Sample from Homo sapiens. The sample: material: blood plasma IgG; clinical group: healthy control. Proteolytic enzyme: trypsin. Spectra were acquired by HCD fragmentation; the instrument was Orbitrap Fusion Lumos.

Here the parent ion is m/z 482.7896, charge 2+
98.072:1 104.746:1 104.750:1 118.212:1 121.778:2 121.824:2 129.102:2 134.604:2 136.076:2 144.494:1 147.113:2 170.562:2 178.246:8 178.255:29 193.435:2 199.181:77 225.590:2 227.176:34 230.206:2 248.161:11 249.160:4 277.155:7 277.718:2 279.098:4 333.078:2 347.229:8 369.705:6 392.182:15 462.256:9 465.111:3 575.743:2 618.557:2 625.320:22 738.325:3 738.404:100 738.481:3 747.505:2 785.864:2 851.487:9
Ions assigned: nothing assigned
Best candidate: no reliable match